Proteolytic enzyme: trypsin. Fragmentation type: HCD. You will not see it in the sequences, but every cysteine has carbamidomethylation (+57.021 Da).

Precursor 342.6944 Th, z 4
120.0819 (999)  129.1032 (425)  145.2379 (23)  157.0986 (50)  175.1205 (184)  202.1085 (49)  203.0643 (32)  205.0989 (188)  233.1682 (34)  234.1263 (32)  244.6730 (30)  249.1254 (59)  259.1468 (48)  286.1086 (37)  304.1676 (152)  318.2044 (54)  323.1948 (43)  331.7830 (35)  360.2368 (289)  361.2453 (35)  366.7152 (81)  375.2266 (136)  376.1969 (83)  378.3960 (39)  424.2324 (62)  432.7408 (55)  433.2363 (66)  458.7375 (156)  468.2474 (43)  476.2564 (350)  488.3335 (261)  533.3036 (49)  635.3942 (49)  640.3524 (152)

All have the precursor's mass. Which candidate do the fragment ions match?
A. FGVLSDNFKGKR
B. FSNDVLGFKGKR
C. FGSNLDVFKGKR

Candidate A, FGVLSDNFKGKR. Matched b and y ions: 11 for A, 6 for B and 7 for C.

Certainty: confident
What each peak is:
175.1205: y1
360.2368: y3
488.3335: y4
244.6730: y4^2+
635.3942: y5
318.2044: y5^2+
375.2266: y6^2+
432.7408: y7^2+
476.2564: y8^2+
205.0989: b2
304.1676: b3
366.7152: y6-NH3^2+
424.2324: y7-NH3^2+
129.1032: internal GV-CO
157.0986: internal GV
120.0819: Imm-F